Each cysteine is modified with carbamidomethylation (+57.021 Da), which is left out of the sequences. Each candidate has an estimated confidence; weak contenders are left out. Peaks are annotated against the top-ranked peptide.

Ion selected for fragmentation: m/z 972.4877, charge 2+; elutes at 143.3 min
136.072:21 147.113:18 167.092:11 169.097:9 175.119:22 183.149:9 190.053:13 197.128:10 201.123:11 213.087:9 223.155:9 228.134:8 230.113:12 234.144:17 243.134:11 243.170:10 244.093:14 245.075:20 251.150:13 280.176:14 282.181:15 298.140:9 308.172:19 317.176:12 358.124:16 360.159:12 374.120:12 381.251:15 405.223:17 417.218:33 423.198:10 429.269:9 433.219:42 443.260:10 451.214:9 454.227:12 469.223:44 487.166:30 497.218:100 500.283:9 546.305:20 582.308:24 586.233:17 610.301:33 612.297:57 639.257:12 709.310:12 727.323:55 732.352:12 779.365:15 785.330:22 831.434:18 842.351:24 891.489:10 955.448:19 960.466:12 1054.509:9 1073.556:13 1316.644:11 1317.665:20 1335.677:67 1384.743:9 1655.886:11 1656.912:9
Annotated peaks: y1 = 147.113 | b1 = 190.053 | y2 = 234.144 | int(LPA) = 282.181 | int(IGH) = 308.172 | b3 = 360.159 | int(PAIV) = 381.251 | int(GHLP) = 405.223 | b4-CH4SO = 433.219 | y4 = 454.227 | a4 = 469.223 | b4 = 497.218 | b5-CH4SO = 546.305 | a5 = 582.308 | b5 = 610.301 | y6 = 612.297 | y7-NH3 = 709.310 | y13-NH3 = 1317.665
Top hit: [+42.0106]-M[+15.9949]IGHLPAIVIDNGTGYSK
How sure: highly likely
Mods: acetylation on the N-terminus and oxidation on M1
Elemental formula: C86H138N22O27S
Calculated monoisotopic mass: 1942.9822 Da
Error: -11.0 ppm
Backbone bonds with an ion: 8 of 17
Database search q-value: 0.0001
Neutral mass: 1942.961 Da
Order not fixed by the main ion series: I2-G3, P6-N12, G13-T14, G15-Y16

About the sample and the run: Source species: Schistosoma mansoni. Sample conditions: material: male posterior third (back end); time: adult, 45 days after mouse infection; sex: male. Proteins were digested with trypsin.